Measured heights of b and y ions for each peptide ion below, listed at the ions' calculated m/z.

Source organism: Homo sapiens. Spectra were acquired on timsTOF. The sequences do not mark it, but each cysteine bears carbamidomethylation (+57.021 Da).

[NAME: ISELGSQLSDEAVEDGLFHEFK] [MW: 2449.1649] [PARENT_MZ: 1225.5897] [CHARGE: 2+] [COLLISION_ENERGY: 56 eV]
ProductMz & Rel. Int. & annotation \\
330.166 & 57 & b3 \\
500.271 & 58 & b5 \\
715.362 & 68 & b7 \\
877.457 & 100 & y7 \\
1220.595 & 33 & y10 \\
1291.632 & 67 & y11 \\

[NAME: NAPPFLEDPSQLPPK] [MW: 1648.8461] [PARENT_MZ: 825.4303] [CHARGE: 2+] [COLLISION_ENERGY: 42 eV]
ProductMz & Rel. Int. & annotation \\
341.218 & 93 & y3 \\
454.302 & 96 & y4 \\
640.345 & 25 & b6 \\
766.446 & 54 & y7 \\
769.388 & 100 & b7 \\
881.473 & 68 & y8 \\
1123.599 & 79 & y10 \\
1367.721 & 15 & y12 \\

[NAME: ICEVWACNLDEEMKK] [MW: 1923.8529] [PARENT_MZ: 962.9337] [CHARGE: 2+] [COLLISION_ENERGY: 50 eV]
ProductMz & Rel. Int. & annotation \\
403.165 & 100 & b3 \\
406.248 & 68 & y3 \\
502.233 & 67 & b4 \\
535.291 & 39 & y4 \\
664.333 & 25 & y5 \\
688.312 & 43 & b5 \\
759.349 & 35 & b6 \\
779.360 & 84 & y6 \\
892.444 & 8 & y7 \\
1006.487 & 38 & y8 \\
1146.507 & 18 & b9 \\
1166.518 & 40 & y9 \\
1237.555 & 27 & y10 \\
1423.634 & 41 & y11 \\

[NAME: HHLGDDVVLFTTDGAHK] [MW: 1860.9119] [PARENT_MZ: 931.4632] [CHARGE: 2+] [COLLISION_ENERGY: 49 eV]
ProductMz & Rel. Int. & annotation \\
275.125 & 100 & b2 \\
355.209 & 24 & y3 \\
388.209 & 36 & b3 \\
412.230 & 36 & y4 \\
445.231 & 70 & b4 \\
628.305 & 18 & y6 \\
675.284 & 79 & b6 \\
729.353 & 63 & y7 \\
774.353 & 59 & b7 \\
873.421 & 75 & b8 \\
876.421 & 54 & y8 \\
986.505 & 37 & b9 \\
1088.573 & 57 & y10 \\
1450.696 & 26 & b13 \\
1507.718 & 56 & b14 \\
1578.755 & 22 & b15 \\